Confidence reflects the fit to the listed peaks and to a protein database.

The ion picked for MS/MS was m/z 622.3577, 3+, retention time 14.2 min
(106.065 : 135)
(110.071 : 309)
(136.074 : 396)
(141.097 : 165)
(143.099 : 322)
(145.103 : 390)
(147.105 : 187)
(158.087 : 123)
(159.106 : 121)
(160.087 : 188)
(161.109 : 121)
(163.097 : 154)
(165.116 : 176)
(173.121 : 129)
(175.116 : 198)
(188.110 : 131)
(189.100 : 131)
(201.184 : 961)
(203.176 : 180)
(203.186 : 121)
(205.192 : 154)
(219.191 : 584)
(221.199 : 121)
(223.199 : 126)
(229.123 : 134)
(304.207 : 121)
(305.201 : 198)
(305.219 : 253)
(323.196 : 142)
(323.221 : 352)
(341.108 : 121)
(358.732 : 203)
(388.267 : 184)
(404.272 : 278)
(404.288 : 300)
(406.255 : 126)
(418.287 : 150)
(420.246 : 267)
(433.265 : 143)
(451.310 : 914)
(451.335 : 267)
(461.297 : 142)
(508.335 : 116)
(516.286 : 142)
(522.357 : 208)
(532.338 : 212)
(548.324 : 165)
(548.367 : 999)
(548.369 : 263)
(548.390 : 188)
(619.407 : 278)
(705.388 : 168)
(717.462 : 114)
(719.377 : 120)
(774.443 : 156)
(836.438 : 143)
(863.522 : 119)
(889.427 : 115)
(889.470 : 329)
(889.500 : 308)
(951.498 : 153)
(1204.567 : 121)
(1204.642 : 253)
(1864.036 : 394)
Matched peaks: y1 +K[+304.2054] = 451.310 | y2 +P = 548.369 | y5 +SDI = 863.522 | b1 +[+304.2054]-V = 404.288 | b2 +Q = 532.338 | b4 +NQ = 774.443 | b5 +D = 889.470
Peptide call: [+304.2054]-VQNQDLSDIPK[+304.2054] - 0.99
PTMs: an iTRAQ 8-plex tag on the N-terminus and an iTRAQ 8-plex tag on K11 | Monoisotopic mass: 1864.0516 Da | Explained intensity: 15% | Backbone bonds with an ion: 7 of 10 | Measured neutral mass: 1864.051 Da | Order not fixed by the main ion series: N3-Q4, S7-I9

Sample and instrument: Species: Arachis hypogaea. Recorded for this sample: run type: fraction series; material: shell; extract: high-pH reversed-phase peptide fraction; itraq channels: mixed treatment conditions. Cleavage enzyme: trypsin. What were the spectra measured on? TripleTOF 5600.